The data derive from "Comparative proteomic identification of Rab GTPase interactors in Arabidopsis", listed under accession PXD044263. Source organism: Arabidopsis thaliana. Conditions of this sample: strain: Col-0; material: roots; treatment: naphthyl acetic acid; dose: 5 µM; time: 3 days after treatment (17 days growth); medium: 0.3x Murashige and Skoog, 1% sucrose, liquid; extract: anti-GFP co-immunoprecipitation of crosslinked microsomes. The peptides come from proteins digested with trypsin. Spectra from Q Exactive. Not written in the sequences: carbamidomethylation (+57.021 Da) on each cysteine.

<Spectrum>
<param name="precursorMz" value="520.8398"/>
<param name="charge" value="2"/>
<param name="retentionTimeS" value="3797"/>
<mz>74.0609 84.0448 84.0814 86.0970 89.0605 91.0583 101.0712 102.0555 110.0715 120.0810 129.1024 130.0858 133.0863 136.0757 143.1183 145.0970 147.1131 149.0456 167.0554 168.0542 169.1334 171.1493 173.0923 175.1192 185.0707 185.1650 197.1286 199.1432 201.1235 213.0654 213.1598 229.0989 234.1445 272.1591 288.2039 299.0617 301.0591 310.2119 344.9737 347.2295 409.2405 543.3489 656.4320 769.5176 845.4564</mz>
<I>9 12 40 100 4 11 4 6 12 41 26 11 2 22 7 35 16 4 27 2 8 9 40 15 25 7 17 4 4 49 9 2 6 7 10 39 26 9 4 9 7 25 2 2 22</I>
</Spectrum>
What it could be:
1) TAVLLPVISK	confident
Modifications: none
Chemical formula: C49H89N11O13
Mass error: +0.9 ppm
Explained intensity: 45%
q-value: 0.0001
Observed mass: 1039.665 Da
Order not shown by the fragments: T1-A2, P6-V7
Explained peaks: y1 (147.1131), y2 (234.1445), y3 (347.2295), y5 (543.3489), y6 (656.4320), y7 (769.5176), b2 (173.0923), b3 (272.1591), y1-18 (129.1024), y1-17 (130.0858), a1 (74.0609), a2 (145.0970), internal-LPV (310.2119), immonium K-17 (84.0814), immonium L/I (86.0970)